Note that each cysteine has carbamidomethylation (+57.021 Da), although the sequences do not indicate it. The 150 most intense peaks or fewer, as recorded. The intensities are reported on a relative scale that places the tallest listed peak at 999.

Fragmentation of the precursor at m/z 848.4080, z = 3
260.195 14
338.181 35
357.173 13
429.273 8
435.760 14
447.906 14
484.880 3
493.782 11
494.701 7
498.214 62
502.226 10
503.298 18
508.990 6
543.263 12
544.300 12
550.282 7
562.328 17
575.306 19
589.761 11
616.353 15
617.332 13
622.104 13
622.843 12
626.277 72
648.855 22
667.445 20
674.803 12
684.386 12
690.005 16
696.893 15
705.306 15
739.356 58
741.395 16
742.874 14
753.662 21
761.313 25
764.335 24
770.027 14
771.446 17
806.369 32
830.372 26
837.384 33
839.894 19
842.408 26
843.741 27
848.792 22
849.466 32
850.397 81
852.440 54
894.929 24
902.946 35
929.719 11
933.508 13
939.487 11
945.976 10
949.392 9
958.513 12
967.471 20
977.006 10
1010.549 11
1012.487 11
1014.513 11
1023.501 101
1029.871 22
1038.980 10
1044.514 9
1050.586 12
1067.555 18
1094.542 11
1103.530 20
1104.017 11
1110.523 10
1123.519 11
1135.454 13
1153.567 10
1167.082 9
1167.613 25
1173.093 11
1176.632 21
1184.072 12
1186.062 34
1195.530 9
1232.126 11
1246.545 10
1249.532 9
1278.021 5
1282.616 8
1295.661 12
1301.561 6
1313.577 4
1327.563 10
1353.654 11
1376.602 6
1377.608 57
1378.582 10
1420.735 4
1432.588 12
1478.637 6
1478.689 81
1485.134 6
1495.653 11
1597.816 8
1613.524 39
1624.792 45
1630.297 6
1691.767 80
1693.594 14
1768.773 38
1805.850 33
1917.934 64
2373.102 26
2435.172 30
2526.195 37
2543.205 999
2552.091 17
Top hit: YEYHPVCADLQTK(hib)ILQCYR (0.40)
Fragment ions: 338.181 = y2, 498.214 = y3, 626.277 = y4, 739.356 = y5, 852.440 = y6, 1167.613 = y8, 1295.661 = y9, 1044.514 = y16^2, 949.392 = b7, 1135.454 = b9, 1376.602 = b11, 1691.767 = b13, 902.946 = b14^2, 1917.934 = b15, 1023.501 = b16^2, 1103.530 = b17^2, 575.306 = y8-H2O^2, 967.471 = y15-NH3^2, 837.384 = b13-H2O^2, 1014.513 = b16-H2O^2, 842.408 = parent-H2O^3, 2543.205 = parent, 429.273 = TK(hib)I internal

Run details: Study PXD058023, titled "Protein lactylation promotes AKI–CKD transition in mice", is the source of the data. Taxonomy: Mus musculus. Recorded for this sample: material: kidney. The proteins had been digested by trypsin. The instrument was timsTOF Pro. Charge deconvolution was applied to those fragments whose charge was readable.